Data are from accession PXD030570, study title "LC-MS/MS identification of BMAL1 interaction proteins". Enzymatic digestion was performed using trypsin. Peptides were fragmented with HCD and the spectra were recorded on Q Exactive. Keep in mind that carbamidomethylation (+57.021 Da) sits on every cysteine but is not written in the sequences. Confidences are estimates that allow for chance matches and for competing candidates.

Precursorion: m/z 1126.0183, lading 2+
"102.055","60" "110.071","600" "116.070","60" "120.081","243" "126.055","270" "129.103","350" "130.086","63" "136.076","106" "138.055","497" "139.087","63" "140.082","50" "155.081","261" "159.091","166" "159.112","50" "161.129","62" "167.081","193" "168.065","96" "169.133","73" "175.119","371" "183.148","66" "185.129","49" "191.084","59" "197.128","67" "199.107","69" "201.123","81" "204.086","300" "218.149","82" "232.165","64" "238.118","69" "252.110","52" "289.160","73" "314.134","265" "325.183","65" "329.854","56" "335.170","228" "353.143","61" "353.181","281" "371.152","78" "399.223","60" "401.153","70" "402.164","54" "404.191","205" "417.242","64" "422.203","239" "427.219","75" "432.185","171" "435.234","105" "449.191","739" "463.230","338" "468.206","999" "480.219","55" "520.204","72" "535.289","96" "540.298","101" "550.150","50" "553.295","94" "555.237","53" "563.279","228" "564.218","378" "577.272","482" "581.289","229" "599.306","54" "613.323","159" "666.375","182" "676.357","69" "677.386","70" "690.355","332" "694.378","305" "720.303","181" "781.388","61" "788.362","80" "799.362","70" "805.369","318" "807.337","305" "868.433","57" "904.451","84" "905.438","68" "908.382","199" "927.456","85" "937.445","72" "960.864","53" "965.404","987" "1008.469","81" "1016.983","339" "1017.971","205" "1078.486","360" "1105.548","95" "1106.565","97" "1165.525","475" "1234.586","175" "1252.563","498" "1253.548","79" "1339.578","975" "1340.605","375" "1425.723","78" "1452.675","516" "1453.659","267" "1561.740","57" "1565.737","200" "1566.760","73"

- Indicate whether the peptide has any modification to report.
  No.

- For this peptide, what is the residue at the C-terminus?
  R, arginine.

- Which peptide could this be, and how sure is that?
  MSPGPTDLLSSSLGTSGVDCNR
Assignment confidence: very high, 99%

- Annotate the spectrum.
  175.119 (y1), 191.084 (a2), 289.160 (y2), 314.134 (internal-PTD), 353.181 (internal-PGPT), 371.152 (internal-GPTD), 427.219 (internal-PTDL), 449.191 (y3), 468.206 (internal-PGPTD), 540.298 (internal-PTDLL), 564.218 (y4), 581.289 (internal-PGPTDL), 720.303 (y6), 799.362 (b8), 807.337 (y7), 908.382 (y8), 965.404 (y9), 1008.469 (y20-NH3(2+)), 1016.983 (y20(2+)), 1078.486 (y10), 1165.525 (y11), 1252.563 (y12), 1339.578 (y13), 1452.675 (y14), 1565.737 (y15)